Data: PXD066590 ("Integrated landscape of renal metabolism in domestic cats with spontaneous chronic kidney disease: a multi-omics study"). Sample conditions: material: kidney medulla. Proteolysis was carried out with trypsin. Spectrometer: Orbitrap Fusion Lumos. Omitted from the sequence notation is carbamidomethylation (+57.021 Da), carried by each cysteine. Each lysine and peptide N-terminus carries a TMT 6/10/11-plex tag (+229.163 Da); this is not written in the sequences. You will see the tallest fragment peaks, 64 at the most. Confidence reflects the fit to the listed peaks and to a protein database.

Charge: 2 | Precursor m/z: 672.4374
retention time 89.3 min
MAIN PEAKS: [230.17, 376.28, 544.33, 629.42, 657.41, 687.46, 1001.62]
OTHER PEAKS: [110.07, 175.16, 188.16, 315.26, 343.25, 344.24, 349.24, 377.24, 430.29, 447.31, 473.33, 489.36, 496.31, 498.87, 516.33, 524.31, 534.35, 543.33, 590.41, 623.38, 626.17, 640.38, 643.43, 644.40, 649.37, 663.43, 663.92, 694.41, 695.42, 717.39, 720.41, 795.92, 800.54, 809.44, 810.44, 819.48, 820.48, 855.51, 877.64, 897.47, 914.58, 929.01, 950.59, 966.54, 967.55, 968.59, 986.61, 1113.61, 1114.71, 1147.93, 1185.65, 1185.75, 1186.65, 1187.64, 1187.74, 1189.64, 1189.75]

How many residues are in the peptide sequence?
It contains 8 residues.

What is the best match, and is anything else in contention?
ISNIPTIK (confident)

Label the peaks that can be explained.
whole tag at 230.17, a1 at 315.26, b1 at 343.25, y4++ at 344.24, y1 at 376.28, b2 at 430.29, y2 at 489.36, a3 at 516.33, b3 at 544.33, y3 at 590.41, a4 at 629.42, b4-NH3 at 640.38, b4 at 657.41, p-H2O++ at 663.43, p-NH3++ at 663.92, y4 at 687.46, y5 at 800.54, b6 at 855.51, y6 at 914.58, b7-H2O at 950.59, b7 at 968.59, y7 at 1001.62
Apparently also in the isolation window: FFVADSAK [z=2] - y2 at 447.31, b2 at 524.31, y3 at 534.35, b3 at 623.38, y4 at 649.37, b4 at 694.41, y5 at 720.41, b5 at 809.44, y6 at 819.48, y7 at 966.54